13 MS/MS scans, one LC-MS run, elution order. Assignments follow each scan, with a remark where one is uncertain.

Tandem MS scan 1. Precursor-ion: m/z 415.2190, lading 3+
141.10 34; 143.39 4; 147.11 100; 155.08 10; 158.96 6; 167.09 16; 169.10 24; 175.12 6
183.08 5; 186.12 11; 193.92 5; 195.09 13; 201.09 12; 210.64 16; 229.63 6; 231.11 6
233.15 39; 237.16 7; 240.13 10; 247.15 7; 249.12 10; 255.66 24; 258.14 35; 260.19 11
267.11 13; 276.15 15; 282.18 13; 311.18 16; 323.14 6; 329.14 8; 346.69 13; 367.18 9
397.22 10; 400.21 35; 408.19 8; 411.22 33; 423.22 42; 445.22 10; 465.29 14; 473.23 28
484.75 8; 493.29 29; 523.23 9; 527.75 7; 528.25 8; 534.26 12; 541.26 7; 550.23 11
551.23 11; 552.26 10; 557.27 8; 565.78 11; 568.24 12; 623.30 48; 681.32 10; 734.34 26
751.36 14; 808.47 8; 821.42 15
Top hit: LK[+57.0215]GHQAEFEK
Est. probability: 0.65
Not ruled out: LKGH[+57.0215]QAEFEK (0.05)
Observed mass: 1242.635 Da
Annotated peaks for the leading candidate: 147.11 = y1; 276.15 = y2; 423.22 = y3; 552.26 = y4; 623.30 = y5; 751.36 = y6; 473.23 = y8^2; 565.78 = y9^2; 493.29 = b4; 247.15 = b4^2; 311.18 = b5^2; 346.69 = b6^2; 821.42 = b7; 411.22 = b7^2; 484.75 = b8^2; 258.14 = y2-H2O; 534.26 = y4-H2O; 734.34 = y6-NH3; 367.18 = y6-H2O^2; 557.27 = y9-NH3^2; 282.18 = b2-NH3; 141.10 = b2-H2O^2; 465.29 = a4; 167.09 = int GH-CO; 183.08 = int AE-H2O; 195.09 = int GH; 201.09 = int AE; 323.14 = int GHQ; 329.14 = int QAE

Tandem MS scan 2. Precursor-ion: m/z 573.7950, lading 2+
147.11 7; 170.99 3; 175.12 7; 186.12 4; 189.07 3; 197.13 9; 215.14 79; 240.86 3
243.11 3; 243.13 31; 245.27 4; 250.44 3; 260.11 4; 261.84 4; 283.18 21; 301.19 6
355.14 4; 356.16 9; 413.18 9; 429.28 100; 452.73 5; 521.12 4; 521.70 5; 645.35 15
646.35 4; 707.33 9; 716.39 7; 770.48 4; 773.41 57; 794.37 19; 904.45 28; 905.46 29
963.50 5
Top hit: EIMGATDPK[+57.0215]K
Est. probability: 0.70
Observed mass: 1145.575 Da
Annotated peaks: 147.11 = y1; 429.28 = y3; 645.35 = y5; 716.39 = y6; 773.41 = y7; 904.45 = y8; 452.73 = y8^2; 243.13 = b2; 356.16 = b3-H2O; 413.18 = b4-H2O; 215.14 = a2; 189.07 = int MG; 260.11 = int MGA; 283.18 = int PK[+57.0215]

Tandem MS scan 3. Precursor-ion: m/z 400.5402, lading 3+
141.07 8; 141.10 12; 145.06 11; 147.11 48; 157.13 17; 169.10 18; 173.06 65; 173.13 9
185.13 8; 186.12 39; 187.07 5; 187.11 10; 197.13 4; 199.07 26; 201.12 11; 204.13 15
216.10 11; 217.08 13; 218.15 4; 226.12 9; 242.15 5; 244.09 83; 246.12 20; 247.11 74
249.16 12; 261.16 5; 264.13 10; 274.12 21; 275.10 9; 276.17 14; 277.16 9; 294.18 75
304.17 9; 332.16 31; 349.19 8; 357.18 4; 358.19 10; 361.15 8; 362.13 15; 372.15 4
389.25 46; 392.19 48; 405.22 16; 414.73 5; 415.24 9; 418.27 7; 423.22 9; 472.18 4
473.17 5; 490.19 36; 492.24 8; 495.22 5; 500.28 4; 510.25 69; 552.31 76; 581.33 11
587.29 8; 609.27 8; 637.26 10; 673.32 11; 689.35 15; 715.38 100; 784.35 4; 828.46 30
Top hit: GADGALYYK[+57.0215]GK
Est. probability: 0.65
Not ruled out: GADGALYYKGK[+57.0215] (0.10)
Observed mass: 1198.599 Da
Annotated peaks for the leading candidate: 147.11 = y1; 204.13 = y2; 389.25 = y3; 552.31 = y4; 715.38 = y5; 358.19 = y5^2; 828.46 = y6; 414.73 = y6^2; 244.09 = b3; 372.15 = b5; 186.12 = y2-H2O; 187.11 = y2-NH3; 216.10 = a3; 242.15 = int GAL; 357.18 = int DGAL; 405.22 = int GALY

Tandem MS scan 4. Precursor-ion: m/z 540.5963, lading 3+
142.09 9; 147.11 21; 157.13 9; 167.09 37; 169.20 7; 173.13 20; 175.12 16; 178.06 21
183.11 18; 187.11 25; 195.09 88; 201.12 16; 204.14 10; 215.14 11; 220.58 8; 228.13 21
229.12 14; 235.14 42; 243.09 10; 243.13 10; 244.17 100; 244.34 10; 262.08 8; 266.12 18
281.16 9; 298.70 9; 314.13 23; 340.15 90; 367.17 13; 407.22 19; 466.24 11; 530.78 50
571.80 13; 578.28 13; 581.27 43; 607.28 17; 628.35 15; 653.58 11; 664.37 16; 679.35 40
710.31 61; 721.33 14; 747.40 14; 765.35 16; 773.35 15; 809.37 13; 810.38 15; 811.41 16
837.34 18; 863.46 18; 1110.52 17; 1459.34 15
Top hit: GHATVDEVM[+15.9949]K[+58.0055]AYPK
Est. probability: 0.75
Observed mass: 1618.767 Da
Annotated peaks: 147.11 = y1; 244.17 = y2; 407.22 = y3; 664.37 = y5; 811.41 = y6; 195.09 = b2; 266.12 = b3; 367.17 = b4; 466.24 = b5; 581.27 = b6; 710.31 = b7; 809.37 = b8; 607.28 = b11^2; 747.40 = y6-CH4SO; 167.09 = a2; 173.13 = int TV-CO; 183.11 = int TV-H2O; 201.12 = int TV; 229.12 = int EV

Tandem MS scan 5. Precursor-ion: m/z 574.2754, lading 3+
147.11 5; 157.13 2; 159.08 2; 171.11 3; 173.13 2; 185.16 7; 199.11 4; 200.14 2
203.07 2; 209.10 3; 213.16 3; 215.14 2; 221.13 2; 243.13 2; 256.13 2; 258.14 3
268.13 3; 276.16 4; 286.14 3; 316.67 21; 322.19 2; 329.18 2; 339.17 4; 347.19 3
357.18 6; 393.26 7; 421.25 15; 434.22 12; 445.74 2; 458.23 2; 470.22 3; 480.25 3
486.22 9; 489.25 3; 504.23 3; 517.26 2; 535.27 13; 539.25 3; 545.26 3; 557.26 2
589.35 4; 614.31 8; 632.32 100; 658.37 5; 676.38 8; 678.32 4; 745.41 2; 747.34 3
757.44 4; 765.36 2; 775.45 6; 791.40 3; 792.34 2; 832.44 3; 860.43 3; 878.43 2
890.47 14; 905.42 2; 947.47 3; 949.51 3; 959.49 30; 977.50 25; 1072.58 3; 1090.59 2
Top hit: DSPAGRYLM[+15.9949]SHGVDAK selected as M+1
Est. probability: 0.30
Observed mass: 1719.804 Da (M+1 peak)
Annotated peaks: 147.11 = y1; 357.18 = y7^2; 203.07 = b2; 747.34 = b7; 860.43 = b8; 504.23 = b9^2; 200.14 = y2-H2O; 539.25 = b10-NH3^2

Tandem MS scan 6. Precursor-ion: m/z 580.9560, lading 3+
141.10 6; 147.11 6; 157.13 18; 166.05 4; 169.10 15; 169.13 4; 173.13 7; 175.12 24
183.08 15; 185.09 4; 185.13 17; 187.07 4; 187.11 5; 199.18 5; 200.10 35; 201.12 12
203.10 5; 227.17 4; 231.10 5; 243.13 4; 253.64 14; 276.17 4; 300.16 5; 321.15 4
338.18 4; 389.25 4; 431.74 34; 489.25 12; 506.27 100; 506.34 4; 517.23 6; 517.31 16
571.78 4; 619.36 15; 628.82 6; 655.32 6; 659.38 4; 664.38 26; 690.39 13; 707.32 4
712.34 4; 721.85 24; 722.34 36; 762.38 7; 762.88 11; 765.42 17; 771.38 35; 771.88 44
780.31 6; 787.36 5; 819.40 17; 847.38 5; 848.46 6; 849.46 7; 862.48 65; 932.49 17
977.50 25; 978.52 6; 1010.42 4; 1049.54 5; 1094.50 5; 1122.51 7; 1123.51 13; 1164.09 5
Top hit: AQVGEGESIGTAIPAYR + a sodium ion in place of a proton (+21.982 Da) (site open)
Est. probability: 0.90
Source protein: NADH-quinone oxidoreductase subunit C/D (nuoC, Q6MIR5); Position in protein: 88-104; Observed mass: 1739.846 Da
Annotated peaks: 175.12 = y1; 338.18 = y2; 506.27 = y4; 253.64 = y4^2; 619.36 = y5; 690.39 = y6; 848.46 = y8; 628.82 = y12^2; 721.85 = y14^2; 771.38 = y15^2; 200.10 = b2; 780.31 = b8; 1122.51 = b12; 321.15 = y2-NH3; 489.25 = y4-NH3; 762.38 = y15-H2O^2; 183.08 = b2-NH3; 1094.50 = a12; 722.34 = y14^2+i; 762.88 = y15-H2O^2+i; 771.88 = y15^2+i

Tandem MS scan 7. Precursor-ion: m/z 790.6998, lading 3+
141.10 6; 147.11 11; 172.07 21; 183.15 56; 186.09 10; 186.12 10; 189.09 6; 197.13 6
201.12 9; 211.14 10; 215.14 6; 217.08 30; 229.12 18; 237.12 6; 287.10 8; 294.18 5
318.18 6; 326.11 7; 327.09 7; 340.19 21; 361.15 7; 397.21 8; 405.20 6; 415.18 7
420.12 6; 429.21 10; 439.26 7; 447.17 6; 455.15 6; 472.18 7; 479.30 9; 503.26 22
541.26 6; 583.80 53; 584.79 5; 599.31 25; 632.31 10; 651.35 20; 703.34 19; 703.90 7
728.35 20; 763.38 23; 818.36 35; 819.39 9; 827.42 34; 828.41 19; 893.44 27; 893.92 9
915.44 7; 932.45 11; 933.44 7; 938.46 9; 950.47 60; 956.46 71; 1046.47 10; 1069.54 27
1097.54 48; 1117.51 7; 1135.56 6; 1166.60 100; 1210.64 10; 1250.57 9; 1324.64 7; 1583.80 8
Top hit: NGDGQITTEDELFGNQGDK[+57.0215]FK
Est. probability: 0.75
Observed mass: 2369.078 Da
Annotated peaks: 147.11 = y1; 294.18 = y2; 479.30 = y3; 651.35 = y5; 893.44 = y7; 950.47 = y8; 1097.54 = y9; 172.07 = b2; 287.10 = b3; 472.18 = b5; 932.45 = y8-H2O; 933.44 = y8-NH3; 326.11 = b4-H2O; 327.09 = b4-NH3; 455.15 = b5-NH3; 318.18 = int LFG; 447.17 = int TTED

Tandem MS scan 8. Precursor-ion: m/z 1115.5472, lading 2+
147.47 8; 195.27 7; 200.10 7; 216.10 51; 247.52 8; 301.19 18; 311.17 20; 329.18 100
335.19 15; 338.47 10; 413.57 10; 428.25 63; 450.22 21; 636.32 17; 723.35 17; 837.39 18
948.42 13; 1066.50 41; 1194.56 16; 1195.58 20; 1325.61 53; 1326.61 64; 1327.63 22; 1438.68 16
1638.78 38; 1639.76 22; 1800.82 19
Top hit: NTLVYAQLMQTQNSSVDSTK selected as M+2
Est. probability: 0.95
Source protein: Alginate export domain-containing protein (B9G79_02685, A0A1Z3N565); Position in protein: 397-416; Observed mass: 2229.080 Da (M+2 peak); Stretches of unproven order: N1-T2, Y5-Q7, T11-Q12, S15-V16, S18-K20
Annotated peaks: 335.19 = y3; 450.22 = y4; 636.32 = y6; 723.35 = y7; 837.39 = y8; 1066.50 = y10; 1194.56 = y11; 1325.61 = y12; 1438.68 = y13; 216.10 = b2; 329.18 = b3; 428.25 = b4; 948.42 = y9-NH3; 311.17 = b3-H2O; 301.19 = a3; 200.10 = int AQ; 1326.61 = y12+i

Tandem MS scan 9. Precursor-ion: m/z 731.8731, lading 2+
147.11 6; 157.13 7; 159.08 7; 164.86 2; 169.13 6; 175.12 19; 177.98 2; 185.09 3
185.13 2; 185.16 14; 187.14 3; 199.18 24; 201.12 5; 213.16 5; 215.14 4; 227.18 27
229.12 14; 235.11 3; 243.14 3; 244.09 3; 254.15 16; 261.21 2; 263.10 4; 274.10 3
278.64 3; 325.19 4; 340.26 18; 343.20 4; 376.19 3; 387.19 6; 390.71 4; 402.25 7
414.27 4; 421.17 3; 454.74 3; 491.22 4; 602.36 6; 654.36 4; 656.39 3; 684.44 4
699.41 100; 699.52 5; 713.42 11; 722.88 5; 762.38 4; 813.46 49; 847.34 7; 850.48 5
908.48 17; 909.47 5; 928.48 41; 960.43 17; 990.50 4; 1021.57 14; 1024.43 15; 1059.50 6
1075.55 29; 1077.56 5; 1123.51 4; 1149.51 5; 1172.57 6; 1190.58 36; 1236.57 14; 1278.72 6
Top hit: GTIDFDNPSLNIR selected as M+1
Est. probability: 0.99
Observed mass: 1461.732 Da (M+1 peak); Stretches of unproven order: G1-T2, S9-L10, N11-I12
Annotated peaks: 175.12 = y1; 402.25 = y3; 602.36 = y5; 699.41 = y6; 813.46 = y7; 928.48 = y8; 1075.55 = y9; 1190.58 = y10; 159.08 = b2; 387.19 = b4; 1172.57 = y10-H2O; 254.15 = b3-H2O; 185.09 = int PS; 187.14 = int TI-CO; 201.12 = int SL; 215.14 = int TI; 229.12 = int ID; 235.11 = int DF-CO; 263.10 = int DF; 491.22 = int IDFD

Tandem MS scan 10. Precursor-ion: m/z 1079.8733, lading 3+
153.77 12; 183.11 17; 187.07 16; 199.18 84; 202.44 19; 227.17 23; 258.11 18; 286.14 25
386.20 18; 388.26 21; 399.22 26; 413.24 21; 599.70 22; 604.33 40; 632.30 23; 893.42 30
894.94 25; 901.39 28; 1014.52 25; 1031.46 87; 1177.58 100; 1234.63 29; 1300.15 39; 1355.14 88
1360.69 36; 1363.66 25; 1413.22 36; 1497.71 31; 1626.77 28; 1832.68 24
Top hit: LLGEVQENPVMSWQHQGATQNTALSELQK selected as M+1
Est. probability: 0.85
Source protein: Phosphoribosylformylglycinamidine synthase subunit PurL (purL, Q6MIZ0); Position in protein: 969-997; Observed mass: 3236.598 Da (M+1 peak); Stretches of unproven order: G3-E4, V5-E7, P9-Q16, G17-L24, S25-E26, L27-K29
Annotated peaks: 388.26 = y3; 604.33 = y5; 1360.69 = y13; 1177.58 = y21^2; 1234.63 = y22^2; 227.17 = b2; 413.24 = b4; 199.18 = a2; 286.14 = int GEV; 399.22 = int LGEV

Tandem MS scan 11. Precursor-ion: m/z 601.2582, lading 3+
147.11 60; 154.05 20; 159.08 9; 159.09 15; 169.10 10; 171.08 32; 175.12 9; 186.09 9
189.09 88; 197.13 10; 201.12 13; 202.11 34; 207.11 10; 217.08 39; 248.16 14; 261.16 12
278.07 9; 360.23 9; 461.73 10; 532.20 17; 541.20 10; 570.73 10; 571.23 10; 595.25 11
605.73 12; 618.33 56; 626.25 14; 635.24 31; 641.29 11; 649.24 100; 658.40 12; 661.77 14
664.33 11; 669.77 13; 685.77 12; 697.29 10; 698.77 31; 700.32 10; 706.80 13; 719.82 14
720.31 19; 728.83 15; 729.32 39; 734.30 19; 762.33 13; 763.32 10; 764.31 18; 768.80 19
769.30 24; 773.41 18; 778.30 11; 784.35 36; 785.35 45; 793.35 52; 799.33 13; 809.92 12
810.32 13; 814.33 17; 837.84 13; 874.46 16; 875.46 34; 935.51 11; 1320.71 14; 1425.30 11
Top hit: none found
Observed mass: 1800.753 Da

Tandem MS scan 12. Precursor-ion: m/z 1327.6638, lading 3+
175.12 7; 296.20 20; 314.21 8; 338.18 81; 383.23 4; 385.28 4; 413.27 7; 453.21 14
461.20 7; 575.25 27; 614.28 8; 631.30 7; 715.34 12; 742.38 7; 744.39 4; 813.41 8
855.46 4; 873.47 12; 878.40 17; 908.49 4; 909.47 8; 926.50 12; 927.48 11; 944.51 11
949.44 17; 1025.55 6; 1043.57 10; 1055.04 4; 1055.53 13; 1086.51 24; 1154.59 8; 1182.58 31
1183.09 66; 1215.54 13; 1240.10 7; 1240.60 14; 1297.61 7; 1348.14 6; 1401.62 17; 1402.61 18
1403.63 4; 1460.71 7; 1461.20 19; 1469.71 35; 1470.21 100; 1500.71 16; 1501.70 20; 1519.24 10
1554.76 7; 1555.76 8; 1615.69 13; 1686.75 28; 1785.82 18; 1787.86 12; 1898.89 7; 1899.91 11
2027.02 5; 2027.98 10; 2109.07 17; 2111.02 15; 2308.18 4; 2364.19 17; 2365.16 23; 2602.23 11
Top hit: LSLVSTSNAAVPFTNN[+0.9840]GPTPLLVADVWEHAYYVDYR
Est. probability: 0.95
Mass error: +1.6 ppm; Source protein: Superoxide dismutase (B9G79_01500, A0A1Z3N4C7); Position in protein: 135-170; Observed mass: 3979.970 Da; Stretches of unproven order: L1-L3, S5-A9, P12-N15, G17-T19, P20-L21, A24-V26, Y32-V33
Annotated peaks: 175.12 = y1; 338.18 = y2; 453.21 = y3; 715.34 = y5; 878.40 = y6; 949.44 = y7; 1086.51 = y8; 1215.54 = y9; 1401.62 = y10; 1686.75 = y13; 1785.82 = y14; 1898.89 = y15; 1055.04 = y17^2; 2364.19 = y20; 1182.58 = y20^2; 1240.10 = y21^2; 1469.71 = y25^2; 1519.24 = y26^2; 1554.76 = y27^2; 314.21 = b3; 413.27 = b4; 873.47 = b9; 944.51 = b10; 1043.57 = b11; 1460.71 = y25-H2O^2; 1461.20 = y25-NH3^2; 296.20 = b3-H2O; 855.46 = b9-H2O; 926.50 = b10-H2O; 927.48 = b10-NH3; 1025.55 = b11-H2O; 385.28 = a4; 575.25 = int PFTNN[+0.9840]; 1183.09 = y20^2+i; 1240.60 = y21^2+i; 1470.21 = y25^2+i; 1899.91 = y15+i

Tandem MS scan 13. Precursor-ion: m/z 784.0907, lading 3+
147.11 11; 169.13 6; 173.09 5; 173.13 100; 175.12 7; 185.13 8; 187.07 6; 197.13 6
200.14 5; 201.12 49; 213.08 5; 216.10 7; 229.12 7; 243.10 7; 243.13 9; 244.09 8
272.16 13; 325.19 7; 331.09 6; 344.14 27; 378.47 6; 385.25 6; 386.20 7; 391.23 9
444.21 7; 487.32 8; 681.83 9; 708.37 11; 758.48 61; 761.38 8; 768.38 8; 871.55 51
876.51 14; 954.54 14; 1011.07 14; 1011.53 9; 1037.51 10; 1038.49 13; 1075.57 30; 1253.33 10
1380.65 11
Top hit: SIENPNIFVETNVLGTLNLLK, carrying a sodium ion in place of a proton (+21.982 Da) at an undetermined site
Est. probability: 0.40
Observed mass: 2349.250 Da
Annotated peaks: 147.11 = y1; 487.32 = y4; 758.48 = y7; 871.55 = y8; 1011.07 = y18^2; 1075.57 = y19^2; 201.12 = b2; 444.21 = b4; 768.38 = b7; 1380.65 = b12; 173.13 = a2; 216.10 = int TN; 243.13 = int IE; 244.09 = int EN; 272.16 = int LGT; 325.19 = int PNI; 385.25 = int LGTL; 386.20 = int GTLN

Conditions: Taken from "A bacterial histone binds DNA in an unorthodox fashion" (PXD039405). The sample: organism: Bdellovibrio bacteriovorus; material: cells; extract: whole cell extract; method: Q Exactive, HCD, 120 min gradient. Digest: trypsin. Frag. method: HCD.